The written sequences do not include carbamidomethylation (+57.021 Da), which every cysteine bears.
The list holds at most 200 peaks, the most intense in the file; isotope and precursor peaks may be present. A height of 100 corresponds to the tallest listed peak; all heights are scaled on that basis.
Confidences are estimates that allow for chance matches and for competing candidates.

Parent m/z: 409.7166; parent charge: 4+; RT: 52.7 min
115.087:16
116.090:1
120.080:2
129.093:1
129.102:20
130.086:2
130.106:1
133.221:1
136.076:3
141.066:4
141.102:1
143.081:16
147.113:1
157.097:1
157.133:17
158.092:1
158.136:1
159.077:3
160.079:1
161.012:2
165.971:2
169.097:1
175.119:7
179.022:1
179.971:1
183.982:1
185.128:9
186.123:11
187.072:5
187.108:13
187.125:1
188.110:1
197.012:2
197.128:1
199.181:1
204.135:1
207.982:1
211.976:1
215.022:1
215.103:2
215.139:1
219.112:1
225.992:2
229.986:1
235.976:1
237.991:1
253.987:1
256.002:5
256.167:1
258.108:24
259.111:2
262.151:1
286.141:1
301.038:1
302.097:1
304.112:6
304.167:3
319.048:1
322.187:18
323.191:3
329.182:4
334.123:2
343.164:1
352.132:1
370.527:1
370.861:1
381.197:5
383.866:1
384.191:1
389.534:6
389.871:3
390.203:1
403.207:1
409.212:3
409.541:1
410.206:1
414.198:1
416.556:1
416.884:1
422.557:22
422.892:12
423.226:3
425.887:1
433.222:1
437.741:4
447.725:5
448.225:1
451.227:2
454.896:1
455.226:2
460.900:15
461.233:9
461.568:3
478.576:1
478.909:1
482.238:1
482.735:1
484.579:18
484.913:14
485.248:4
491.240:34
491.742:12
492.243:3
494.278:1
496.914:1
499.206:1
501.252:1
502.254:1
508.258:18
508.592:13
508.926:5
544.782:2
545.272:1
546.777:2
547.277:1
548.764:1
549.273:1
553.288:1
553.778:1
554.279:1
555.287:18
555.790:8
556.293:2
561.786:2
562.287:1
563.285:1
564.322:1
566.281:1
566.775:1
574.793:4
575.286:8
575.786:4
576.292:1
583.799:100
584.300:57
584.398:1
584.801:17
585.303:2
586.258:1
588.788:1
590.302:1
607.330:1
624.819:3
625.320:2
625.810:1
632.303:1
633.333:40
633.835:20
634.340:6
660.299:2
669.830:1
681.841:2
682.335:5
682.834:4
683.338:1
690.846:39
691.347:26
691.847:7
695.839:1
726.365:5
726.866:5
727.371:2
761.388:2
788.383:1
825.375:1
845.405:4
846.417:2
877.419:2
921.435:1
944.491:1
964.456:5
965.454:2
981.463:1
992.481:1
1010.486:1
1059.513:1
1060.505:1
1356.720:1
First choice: LAADVGKSGTEREFR
Confidence: confident, 99%
Elemental formula: C69H114N22O24
Calculated mass: 1634.8376 Da
Share of listed intensity explained: 86%
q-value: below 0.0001
From protein: ADP/ATP translocase 3 (SLC25A6, P12236)
Stretches of unproven order: G9-E11
Peak assignments: 583.799 y10++ | 584.300 y10++ iso1 | 633.333 y11++ | 690.846 y12++ | 491.240 y8++ | 691.347 y12++ iso1 | 258.108 int(AAD) | 422.557 y11+++ | 633.835 y11++ iso1 | 129.102 int(VG-CO) | 322.187 y2+ | 555.287 y9++ | 484.579 y13+++ | 508.258 y14+++ | 157.133 a2+ | 584.801 y10++ iso2 | 115.087 int(AA-CO) | 143.081 int(AA) | 460.900 y12+++ | 484.913 y13+++ iso1 | 187.108 int(DV-CO) | 508.592 y14+++ iso1 | 422.892 y11+++ iso1 | 491.742 y8++ iso1 | 186.123 int(GK) | 461.233 y12+++ iso1 | 185.128 b2+ | 555.790 y9++ iso1 | 575.286 y10-NH3++ | 175.119 y1+ | 691.847 y12++ iso2 | 634.340 y11++ iso2 | 389.534 y10+++ | 726.365 y13++ | 682.335 y12-NH3++ | 187.072 int(AD) | 726.866 y13++ iso1 | 508.926 y14+++ iso2 | 447.725 y7++ | 141.066 int(GT-H2O) | 485.248 y13+++ iso2 | 575.786 y10-NH3++ iso1 | 682.834 y12-NH3++ iso1 | 574.793 y10-H2O++ | 624.819 y11-NH3++ | 461.568 y12+++ iso2 | 304.167 y4++ | 389.871 y10+++ iso1 | 159.077 int(GT) | 323.191 y2+ iso1 | 423.226 y11+++ iso2 | 492.243 y8++ iso2 | 120.080 immonium F | 546.777 y9-NH3++ | 681.841 y12-H2O++ | 585.303 y10++ iso3 | 556.293 y9++ iso2 | 625.320 y11-NH3++ iso1 | 877.419 y7-NH3+ | 259.111 int(AAD) iso1 | 451.227 y3+ | 727.371 y13++ iso2 | 215.103 int(DV) | 448.225 y7++ iso1 | 482.238 y8-H2O++ | 188.110 int(DV-CO) iso1 | 547.277 y9-NH3++ iso1 | 158.136 a2+ iso1 | 607.330 y4+ | 187.125 int(GK) iso1 | 286.141 int(ADV) | 683.338 y12-NH3++ iso2 | 576.292 y10-NH3++ iso2 | 157.097 int(VG) | 158.092 y1-NH3+ | 256.167 b3+ | 370.861 y9+++ iso1 | 116.090 int(AA-CO) iso1 | 390.203 y10+++ iso2 | 590.302 y4-NH3+ | 130.106 int(VG-CO) iso1 | 433.222 y3-H2O+ | 370.527 y9+++ | 160.079 int(GT) iso1

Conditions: The study covers Homo sapiens and Mus musculus. Proteins were subjected to digestion with trypsin. Spectra from Q Exactive.